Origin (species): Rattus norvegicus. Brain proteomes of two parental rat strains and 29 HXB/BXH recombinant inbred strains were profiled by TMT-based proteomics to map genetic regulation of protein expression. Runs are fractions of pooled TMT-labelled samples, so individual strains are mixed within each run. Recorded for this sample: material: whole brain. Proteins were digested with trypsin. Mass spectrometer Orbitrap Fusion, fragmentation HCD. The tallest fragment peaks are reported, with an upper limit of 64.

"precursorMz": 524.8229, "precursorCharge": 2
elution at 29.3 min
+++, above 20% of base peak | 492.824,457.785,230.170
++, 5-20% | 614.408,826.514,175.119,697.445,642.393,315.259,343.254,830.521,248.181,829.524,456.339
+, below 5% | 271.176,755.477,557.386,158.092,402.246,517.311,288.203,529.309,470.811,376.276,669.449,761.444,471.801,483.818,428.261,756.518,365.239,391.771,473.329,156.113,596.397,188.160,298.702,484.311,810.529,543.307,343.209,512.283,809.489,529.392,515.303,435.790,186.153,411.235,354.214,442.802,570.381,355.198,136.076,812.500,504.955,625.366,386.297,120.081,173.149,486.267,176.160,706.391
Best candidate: (tmt)-ILTGM(ox)LR - secure, 99%
Elemental formula: C43[13C]4H86N11[15N]O12S
Calculated monoisotopic mass: 1047.6313 Da
Mass error: -0.1 ppm
Explained intensity: 63%
Bonds covered: 6 of 6
Precursor neutral mass: 1047.631 Da
Order not fixed by the main ion series: none
What each peak is:
m/z 158.092: y1-NH3
m/z 175.119: y1
m/z 230.170: cleaved tag
m/z 271.176: y2-NH3
m/z 288.203: y2
m/z 315.259: a1
m/z 343.254: b1
m/z 428.261: y4-CH4SO
m/z 456.339: b2
m/z 492.824: parent-CH4SO++
m/z 529.309: y5-CH4SO
m/z 529.392: a3
m/z 557.386: b3
m/z 596.397: b4-H2O
m/z 614.408: b4
m/z 642.393: y6-CH4SO
m/z 697.445: b5-CH4SO
m/z 706.391: y6
m/z 761.444: b5
m/z 810.529: b6-CH4SO